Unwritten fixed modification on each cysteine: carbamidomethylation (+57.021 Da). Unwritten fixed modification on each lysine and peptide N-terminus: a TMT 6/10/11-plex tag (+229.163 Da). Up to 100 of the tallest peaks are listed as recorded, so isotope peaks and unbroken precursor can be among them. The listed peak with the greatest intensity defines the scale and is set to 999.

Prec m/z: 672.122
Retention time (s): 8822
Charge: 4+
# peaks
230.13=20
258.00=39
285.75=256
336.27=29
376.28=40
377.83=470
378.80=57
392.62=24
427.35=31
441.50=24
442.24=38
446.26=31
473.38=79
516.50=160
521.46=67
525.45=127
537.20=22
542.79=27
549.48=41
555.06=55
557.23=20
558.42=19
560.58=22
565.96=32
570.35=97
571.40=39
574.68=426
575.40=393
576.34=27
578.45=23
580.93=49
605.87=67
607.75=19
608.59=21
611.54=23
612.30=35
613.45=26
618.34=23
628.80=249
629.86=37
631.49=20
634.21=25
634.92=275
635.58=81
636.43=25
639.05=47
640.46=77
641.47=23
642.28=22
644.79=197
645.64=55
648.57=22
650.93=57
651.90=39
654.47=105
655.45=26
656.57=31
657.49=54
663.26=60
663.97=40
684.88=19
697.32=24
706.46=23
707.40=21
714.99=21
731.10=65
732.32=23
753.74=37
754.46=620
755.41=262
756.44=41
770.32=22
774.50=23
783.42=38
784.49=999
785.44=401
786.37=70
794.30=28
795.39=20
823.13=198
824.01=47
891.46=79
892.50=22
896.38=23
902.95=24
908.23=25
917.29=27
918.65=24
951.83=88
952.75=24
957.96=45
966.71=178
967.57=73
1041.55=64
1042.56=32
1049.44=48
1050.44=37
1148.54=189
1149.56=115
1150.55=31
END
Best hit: VSSAPIPCPSPSPAPSAVPSPPK (0.99)
Modifications: only the fixed ones
Chemical formula: C115[13C]8H199N27[15N]2O35S
Monoisotopic mass: 2684.4613 Da
Share of listed intensity explained: 45%
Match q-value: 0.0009
From protein: BAG family molecular chaperone regulator 3 (Bag3, Q9JLV1)
Location: 371-393
Species: Mus musculus
Measured neutral mass: 2684.459 Da
Residues whose order the peaks leave open: V1-I6, P9-V18
Annotated peaks:
y3^2	285.75
y1	376.28
y5^2	377.83
y2	473.38
y3	570.35
y3+i	571.40
y4	657.49
y5	754.46
y5+i	755.41
b6	784.49
b6+i	785.44
y15^2	823.13
y16^2	902.95
y17^2	951.83
b18^2	966.71
b8	1041.55
b8+i	1042.56

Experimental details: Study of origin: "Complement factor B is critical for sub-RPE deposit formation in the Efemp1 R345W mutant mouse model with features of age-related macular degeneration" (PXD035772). The sample derives from Mus musculus. Digested with trypsin. Fragmentation: CID; instrument: Orbitrap Fusion Lumos. Fragment masses are of low resolution, good to about 0.5 m/z.